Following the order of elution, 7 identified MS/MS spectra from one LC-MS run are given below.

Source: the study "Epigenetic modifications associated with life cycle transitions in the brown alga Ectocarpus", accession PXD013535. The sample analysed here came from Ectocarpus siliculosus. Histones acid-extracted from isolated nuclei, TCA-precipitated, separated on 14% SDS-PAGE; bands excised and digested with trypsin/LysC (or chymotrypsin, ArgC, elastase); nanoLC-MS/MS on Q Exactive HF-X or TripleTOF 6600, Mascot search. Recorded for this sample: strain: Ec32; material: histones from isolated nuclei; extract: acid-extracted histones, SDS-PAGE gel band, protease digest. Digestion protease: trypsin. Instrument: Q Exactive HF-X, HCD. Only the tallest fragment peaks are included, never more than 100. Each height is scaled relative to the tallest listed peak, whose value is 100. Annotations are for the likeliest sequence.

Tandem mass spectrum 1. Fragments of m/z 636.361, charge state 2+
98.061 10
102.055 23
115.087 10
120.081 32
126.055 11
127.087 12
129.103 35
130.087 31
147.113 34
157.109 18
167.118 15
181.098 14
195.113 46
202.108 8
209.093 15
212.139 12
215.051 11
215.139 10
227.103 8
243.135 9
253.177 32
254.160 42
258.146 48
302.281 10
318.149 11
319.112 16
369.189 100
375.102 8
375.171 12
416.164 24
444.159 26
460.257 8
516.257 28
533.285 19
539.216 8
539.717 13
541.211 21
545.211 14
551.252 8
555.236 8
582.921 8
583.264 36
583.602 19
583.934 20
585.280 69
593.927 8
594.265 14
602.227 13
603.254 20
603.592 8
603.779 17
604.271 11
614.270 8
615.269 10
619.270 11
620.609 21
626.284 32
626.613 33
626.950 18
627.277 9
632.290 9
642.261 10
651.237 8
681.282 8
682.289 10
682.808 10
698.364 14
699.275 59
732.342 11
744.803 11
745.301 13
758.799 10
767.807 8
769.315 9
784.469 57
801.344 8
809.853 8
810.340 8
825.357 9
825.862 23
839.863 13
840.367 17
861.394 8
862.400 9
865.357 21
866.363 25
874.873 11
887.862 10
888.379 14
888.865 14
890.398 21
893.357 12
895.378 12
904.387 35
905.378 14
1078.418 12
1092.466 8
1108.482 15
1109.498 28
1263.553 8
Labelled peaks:
y(1)-H2O: 157.109
b(3): 318.149
b(4): 375.171
y(8): 784.469
Best hit: AVM(ox)GLPLGGTALR (strong)

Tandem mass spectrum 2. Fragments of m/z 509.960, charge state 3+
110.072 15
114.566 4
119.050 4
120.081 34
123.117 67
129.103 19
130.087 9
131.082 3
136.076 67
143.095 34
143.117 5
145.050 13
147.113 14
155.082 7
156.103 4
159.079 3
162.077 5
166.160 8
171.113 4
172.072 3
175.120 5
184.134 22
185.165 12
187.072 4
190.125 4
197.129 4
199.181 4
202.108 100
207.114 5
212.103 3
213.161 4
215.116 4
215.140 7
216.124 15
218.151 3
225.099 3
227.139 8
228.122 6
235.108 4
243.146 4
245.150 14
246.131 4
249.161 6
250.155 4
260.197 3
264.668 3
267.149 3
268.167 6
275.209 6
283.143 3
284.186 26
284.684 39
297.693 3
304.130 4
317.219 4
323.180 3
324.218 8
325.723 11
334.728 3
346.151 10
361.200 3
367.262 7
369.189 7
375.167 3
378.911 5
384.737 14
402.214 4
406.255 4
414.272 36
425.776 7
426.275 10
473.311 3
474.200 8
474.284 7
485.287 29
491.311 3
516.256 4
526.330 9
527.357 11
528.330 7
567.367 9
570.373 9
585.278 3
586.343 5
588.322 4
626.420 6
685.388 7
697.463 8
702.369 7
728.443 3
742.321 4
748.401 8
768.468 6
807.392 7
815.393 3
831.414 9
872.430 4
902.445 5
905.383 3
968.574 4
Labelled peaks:
Imm-F: 120.081
y(1)-H2O: 129.103
y(1)-NH3: 130.087
y(1): 147.113
y(2): 260.197
y(3): 317.219
b(6)++: 323.180
b(3): 361.200
y(4): 414.272
b(4): 474.284
y(5): 527.357
b(5): 588.322
y(6): 626.420
y(7): 697.463
b(7): 702.369
b(8): 831.414
b(9): 902.445
Best hit: RFGLNGGEAVIPGLK (very strong)

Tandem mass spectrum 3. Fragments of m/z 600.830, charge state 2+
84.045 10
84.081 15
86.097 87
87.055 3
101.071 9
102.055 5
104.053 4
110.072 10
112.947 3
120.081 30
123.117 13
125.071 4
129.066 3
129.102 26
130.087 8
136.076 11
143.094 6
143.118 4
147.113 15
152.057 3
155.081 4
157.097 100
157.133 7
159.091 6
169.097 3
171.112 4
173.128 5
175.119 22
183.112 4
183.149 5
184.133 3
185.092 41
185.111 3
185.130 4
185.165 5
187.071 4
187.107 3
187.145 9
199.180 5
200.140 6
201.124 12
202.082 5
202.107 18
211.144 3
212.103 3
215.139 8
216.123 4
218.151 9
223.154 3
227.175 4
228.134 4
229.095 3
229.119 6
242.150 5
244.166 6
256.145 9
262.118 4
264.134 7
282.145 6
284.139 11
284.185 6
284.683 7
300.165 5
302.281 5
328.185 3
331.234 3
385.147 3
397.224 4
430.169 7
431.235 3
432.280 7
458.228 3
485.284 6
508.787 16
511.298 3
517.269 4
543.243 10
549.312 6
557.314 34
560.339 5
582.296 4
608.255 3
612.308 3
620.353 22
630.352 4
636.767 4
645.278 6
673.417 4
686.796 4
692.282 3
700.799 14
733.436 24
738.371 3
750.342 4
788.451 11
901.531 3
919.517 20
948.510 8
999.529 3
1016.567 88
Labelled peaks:
Imm-L/I: 86.097
Imm-N: 87.055
Imm-F: 120.081
a(2): 157.097
int(LA-CO): 157.133
Imm-W: 159.091
y(1): 175.119
b(2): 185.092
int(LA): 185.130
int(PW-CO): 256.145
int(NF): 262.118
b(3)-H2O: 264.134
b(3): 282.145
int(PW): 284.139
int(PWL): 397.224
y(8)++: 508.787
y(4): 549.312
y(9)++: 557.314
y(5): 620.353
y(6): 733.436
y(7): 919.517
y(8): 1016.567
Best hit: SPPWLANFLR (very strong)

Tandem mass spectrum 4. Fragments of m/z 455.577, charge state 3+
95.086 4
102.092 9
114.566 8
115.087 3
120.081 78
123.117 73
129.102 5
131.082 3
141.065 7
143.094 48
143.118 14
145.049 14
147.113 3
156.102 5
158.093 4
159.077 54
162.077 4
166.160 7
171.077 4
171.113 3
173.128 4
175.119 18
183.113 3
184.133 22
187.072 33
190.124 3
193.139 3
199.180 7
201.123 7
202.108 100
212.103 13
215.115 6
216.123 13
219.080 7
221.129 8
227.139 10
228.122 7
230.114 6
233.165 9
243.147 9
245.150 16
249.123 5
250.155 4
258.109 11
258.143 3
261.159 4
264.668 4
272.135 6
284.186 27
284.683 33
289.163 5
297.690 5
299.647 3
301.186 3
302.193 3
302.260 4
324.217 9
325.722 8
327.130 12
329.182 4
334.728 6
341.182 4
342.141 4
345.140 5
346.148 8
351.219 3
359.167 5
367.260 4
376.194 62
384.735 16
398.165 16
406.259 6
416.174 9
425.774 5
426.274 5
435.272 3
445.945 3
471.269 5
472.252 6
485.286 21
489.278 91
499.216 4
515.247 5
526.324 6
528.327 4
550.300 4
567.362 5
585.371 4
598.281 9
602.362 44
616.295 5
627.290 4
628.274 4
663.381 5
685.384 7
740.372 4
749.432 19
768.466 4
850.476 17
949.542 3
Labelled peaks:
Imm-F: 120.081
int(AV-CO): 143.118
y(1)-NH3: 158.093
a(2): 159.077
int(AV): 171.113
int(VT-CO): 173.128
y(1): 175.119
int(VT-H2O): 183.113
b(2): 187.072
int(VT): 201.123
int(TF-CO): 221.129
a(3): 230.114
int(FL-CO): 233.165
int(TF): 249.123
b(3): 258.109
int(SAV): 258.143
int(FL): 261.159
y(2)-NH3: 272.135
y(2): 289.163
b(4)-H2O: 327.130
int(ASAV): 329.182
b(4): 345.140
y(3)-NH3: 359.167
y(3): 376.194
b(5)-H2O: 398.165
b(5): 416.174
y(4)-H2O: 471.269
y(4)-NH3: 472.252
y(4): 489.278
b(6): 515.247
b(7)-H2O: 598.281
y(5): 602.362
b(7): 616.295
y(6): 749.432
y(7): 850.476
y(8): 949.542
Best hit: DAASAVTFLLSNR (very strong)

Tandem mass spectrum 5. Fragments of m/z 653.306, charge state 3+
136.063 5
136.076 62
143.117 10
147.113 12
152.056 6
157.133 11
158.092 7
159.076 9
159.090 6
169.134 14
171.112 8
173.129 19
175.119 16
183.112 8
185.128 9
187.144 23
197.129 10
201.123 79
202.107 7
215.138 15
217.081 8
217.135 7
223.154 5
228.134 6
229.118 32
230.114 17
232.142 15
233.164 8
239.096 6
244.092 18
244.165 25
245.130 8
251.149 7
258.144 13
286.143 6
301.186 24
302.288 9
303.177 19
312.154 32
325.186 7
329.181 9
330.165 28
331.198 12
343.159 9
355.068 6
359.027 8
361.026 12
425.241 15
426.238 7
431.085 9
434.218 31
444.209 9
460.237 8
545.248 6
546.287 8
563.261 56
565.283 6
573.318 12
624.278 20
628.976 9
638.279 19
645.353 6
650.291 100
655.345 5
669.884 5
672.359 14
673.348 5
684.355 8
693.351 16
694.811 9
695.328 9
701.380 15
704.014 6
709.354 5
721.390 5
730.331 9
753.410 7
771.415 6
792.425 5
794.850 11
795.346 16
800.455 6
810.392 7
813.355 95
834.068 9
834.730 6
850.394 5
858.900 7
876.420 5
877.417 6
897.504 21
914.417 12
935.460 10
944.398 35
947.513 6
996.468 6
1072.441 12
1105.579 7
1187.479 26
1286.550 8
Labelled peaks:
Imm-Y: 136.076
int(AV-CO): 143.117
y(1)-NH3: 158.092
int(TG): 159.076
int(AV): 171.112
y(1): 175.119
int(LT-CO): 187.144
int(LT-H2O): 197.129
a(2): 201.123
int(LT): 215.138
int(SE): 217.081
int(GAV): 228.134
b(2): 229.118
int(TGA): 230.114
y(2): 232.142
int(DQ): 244.092
y(3): 303.177
b(3)-H2O: 312.154
int(TGAV): 329.181
b(3): 330.165
int(VDQ): 343.159
b(4)-H2O: 425.241
y(4): 434.218
y(5)-H2O: 545.248
y(5): 563.261
y(6): 650.291
b(7): 672.359
b(8)-H2O: 753.410
y(7)-H2O: 795.346
y(7): 813.355
y(8): 944.398
y(10): 1187.479
y(11): 1286.550
Best hit: DLTLTGAVDQMYSEMAGR (very strong)

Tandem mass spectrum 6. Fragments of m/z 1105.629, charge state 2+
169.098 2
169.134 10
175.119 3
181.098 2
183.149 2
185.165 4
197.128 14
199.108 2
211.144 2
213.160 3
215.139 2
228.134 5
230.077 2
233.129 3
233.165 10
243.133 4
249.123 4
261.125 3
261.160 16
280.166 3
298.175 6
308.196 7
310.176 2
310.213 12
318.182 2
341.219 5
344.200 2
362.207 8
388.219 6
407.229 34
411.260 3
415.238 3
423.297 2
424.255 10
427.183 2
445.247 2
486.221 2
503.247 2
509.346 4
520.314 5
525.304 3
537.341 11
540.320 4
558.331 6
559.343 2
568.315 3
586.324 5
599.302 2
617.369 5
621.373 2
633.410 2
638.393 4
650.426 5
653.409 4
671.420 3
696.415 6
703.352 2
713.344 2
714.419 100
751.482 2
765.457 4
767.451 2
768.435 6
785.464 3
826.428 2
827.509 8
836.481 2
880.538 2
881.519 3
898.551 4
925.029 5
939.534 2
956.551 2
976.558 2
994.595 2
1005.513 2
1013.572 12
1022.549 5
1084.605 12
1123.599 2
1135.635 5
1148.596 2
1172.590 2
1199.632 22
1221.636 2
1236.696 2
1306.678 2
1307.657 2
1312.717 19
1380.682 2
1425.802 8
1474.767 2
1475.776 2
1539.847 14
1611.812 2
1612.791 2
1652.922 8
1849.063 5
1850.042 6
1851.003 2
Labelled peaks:
int(PV-CO): 169.134
int(TP-H2O): 181.098
int(IP-CO): 183.149
int(VL-CO): 185.165
int(PV): 197.128
int(TP): 199.108
int(IP): 211.144
int(VL): 213.160
int(EI-CO): 215.139
int(LN): 228.134
int(PY-CO): 233.129
a(2): 233.165
int(EI): 243.133
int(FT): 249.123
int(PY): 261.125
b(2): 261.160
int(TPV-H2O): 280.166
int(TPV): 298.175
int(IPP): 308.196
y(2): 310.176
int(PVL): 310.213
int(LNL): 341.219
b(3)-H2O: 344.200
b(3): 362.207
y(3): 407.229
int(TPVL): 411.260
int(PVLN): 424.255
int(FTPV): 445.247
y(4): 520.314
int(PVLNL): 537.341
b(5)-H2O: 540.320
b(5): 558.331
int(PPLPY): 568.315
y(5): 617.369
int(PVLNLI): 650.426
b(6)-H2O: 653.409
b(6): 671.420
y(6): 714.419
b(7)-H2O: 767.451
b(7)-NH3: 768.435
b(7): 785.464
y(7): 827.509
b(8)-H2O: 880.538
b(8)-NH3: 881.519
b(8): 898.551
y(17)++: 925.029
y(8)-NH3: 939.534
y(8): 956.551
b(9)-NH3: 994.595
y(9): 1013.572
y(10): 1084.605
y(11): 1199.632
b(12)-H2O: 1236.696
y(12): 1312.717
y(13): 1425.802
y(14): 1539.847
y(15): 1652.922
y(17): 1849.063
Best hit: IFTPVLNLIDAGEIPPLPYK (very strong)

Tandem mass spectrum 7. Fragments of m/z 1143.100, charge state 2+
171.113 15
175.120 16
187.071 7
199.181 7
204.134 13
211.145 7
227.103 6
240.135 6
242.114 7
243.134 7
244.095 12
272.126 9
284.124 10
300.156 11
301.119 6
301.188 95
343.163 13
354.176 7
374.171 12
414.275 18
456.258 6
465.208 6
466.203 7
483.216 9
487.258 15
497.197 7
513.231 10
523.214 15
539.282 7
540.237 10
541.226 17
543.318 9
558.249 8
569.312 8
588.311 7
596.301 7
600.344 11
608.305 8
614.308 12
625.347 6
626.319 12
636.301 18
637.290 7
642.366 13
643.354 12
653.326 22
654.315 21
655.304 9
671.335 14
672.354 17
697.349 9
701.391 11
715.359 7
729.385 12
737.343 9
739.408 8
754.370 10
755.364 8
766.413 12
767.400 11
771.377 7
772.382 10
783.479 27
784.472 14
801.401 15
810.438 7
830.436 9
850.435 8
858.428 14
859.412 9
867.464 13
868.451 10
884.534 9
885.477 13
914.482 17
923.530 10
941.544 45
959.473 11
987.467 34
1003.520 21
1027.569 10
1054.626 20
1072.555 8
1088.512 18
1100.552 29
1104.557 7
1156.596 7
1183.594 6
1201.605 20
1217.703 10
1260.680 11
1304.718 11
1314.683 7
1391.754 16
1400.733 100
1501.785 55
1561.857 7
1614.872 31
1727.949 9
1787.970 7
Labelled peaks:
b(2): 171.113
y(2): 204.134
int(LP): 211.145
int(IE): 243.134
int(EN): 244.095
b(3): 300.156
y(3): 301.188
int(PFE): 374.171
y(4): 414.275
int(PFEI): 487.258
b(6)-H2O: 540.237
b(6)-NH3: 541.226
y(5): 543.318
b(6): 558.249
int(PFEIL): 600.344
b(7)-H2O: 653.326
b(7)-NH3: 654.315
b(7): 671.335
y(6): 672.354
int(PFEILE): 729.385
b(8)-H2O: 766.413
b(8)-NH3: 767.400
y(7): 801.401
b(9)-H2O: 867.464
b(9)-NH3: 868.451
b(9): 885.477
y(8): 914.482
y(9): 1027.569
y(10): 1156.596
y(12): 1400.733
y(13): 1501.785
y(14): 1614.872
y(15): 1727.949
Best hit: GIENGSLLTPFEILEEELPGK (very strong)